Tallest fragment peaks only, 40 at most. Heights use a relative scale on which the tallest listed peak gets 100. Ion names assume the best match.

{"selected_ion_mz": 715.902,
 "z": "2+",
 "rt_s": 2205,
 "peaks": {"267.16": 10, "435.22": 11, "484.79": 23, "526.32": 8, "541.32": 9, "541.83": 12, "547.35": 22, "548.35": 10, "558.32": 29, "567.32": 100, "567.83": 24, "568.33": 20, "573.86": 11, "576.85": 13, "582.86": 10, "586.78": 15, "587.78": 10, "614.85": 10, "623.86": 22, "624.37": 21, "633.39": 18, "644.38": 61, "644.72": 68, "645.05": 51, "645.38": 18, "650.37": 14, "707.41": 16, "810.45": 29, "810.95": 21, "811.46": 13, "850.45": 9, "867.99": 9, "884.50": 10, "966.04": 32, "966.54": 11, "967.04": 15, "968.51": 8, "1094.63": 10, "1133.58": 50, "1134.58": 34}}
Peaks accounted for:
- 267.16: y2
- 435.22: y4-H2O
- 547.35: b10²⁺
- 567.32: y10²⁺
- 582.86: b11²⁺
- 623.86: y11²⁺
- 633.39: b12²⁺
- 850.45: y7
- 1133.58: y10
- 1134.58: y10 M+1
Likeliest peptide: LALPSVRQIDATF 99%
Theoretical neutral mass: 1429.7929 Da
Share of listed intensity explained: 32%
Bond coverage: 6 of 12
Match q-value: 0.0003
Specificity: one end was not made by the enzyme
Residues the ladder does not order: L1-A2, P4-V6, R7-D10

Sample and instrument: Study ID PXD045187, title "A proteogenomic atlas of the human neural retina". Biological source: Homo sapiens. Recorded for this sample: material: neural retina; clinical group: healthy (no visual impairment). Proteins were digested with chymotrypsin. The mass spectrometer was timsTOF Pro 2. Low-resolution MS/MS; allow 0.5 m/z on fragment masses.